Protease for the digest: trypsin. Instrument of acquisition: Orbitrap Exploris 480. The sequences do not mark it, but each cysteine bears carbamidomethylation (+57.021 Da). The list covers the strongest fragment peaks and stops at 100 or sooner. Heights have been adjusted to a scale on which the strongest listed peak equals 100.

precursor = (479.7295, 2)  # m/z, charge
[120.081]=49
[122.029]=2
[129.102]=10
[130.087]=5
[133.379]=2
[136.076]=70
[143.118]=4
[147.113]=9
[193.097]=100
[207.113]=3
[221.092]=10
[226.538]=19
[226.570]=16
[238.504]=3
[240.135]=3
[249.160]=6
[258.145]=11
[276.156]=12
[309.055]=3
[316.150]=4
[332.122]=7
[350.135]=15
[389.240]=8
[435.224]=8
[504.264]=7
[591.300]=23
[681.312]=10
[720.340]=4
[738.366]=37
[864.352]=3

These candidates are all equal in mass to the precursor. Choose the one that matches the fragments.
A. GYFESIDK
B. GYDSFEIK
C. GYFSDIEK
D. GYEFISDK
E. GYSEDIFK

Choice C (GYFSDIEK).

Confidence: 99%
Assignments:
147.113	y1
276.156	y2
389.240	y3
504.264	y4
591.300	y5
738.366	y6
221.092	b2
129.102	y1-H2O
130.087	y1-NH3
258.145	y2-H2O
193.097	a2
316.150	int SDI
332.122	int FSD-H2O
350.135	int FSD
120.081	imm. F
136.076	imm. Y